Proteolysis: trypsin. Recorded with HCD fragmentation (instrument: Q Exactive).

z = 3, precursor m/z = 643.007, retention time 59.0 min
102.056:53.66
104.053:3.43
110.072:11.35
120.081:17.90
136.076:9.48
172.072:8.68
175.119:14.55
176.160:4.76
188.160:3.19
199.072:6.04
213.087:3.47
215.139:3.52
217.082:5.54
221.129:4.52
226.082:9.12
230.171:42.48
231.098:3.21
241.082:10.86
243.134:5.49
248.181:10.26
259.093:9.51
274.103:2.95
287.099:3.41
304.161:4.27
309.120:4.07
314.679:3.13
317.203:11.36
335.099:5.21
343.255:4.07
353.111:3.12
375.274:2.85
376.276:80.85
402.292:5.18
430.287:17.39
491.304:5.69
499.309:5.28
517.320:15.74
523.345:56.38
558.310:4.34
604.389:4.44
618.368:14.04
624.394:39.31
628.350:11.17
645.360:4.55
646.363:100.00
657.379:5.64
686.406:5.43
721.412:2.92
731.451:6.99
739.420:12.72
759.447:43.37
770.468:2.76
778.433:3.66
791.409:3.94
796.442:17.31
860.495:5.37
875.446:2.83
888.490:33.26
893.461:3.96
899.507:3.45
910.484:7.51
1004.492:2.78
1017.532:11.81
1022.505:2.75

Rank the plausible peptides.
(+229.16)-SISEIEENGDTFK(+229.16) - very strong, 99%

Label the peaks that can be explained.
102.06 imm. E, 120.08 imm. F, 172.07 NG internal, 199.07 SE-H2O internal, 215.14 EI-CO internal, 217.08 SE internal, 230.17 tag ion, 231.10 EE-CO internal, 241.08 EE-H2O internal, 243.13 EI internal, 259.09 EE internal, 274.10 GDT internal, 287.10 NGD internal, 317.20 b1, 376.28 y1, 402.29 a2, 430.29 b2, 499.31 b3-H2O, 517.32 b3, 523.35 y2, 618.37 a4, 624.39 y3, 628.35 b4-H2O, 646.36 b4, 721.41 y4-H2O, 731.45 a5, 739.42 y4, 759.45 b5, 778.43 y5-H2O, 796.44 y5, 860.50 a6, 888.49 b6, 893.46 y6-NH3, 910.48 y6, 1017.53 b7, 1022.51 y7-NH3

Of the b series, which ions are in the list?
b1, b2, b3, b4, b5, b6 and b7.

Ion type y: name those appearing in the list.
y1, y2, y3, y4, y5 and y6.

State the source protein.
Fatty acid-binding protein, liver-type (FABP1, I3KDH3), residues 37 to 49.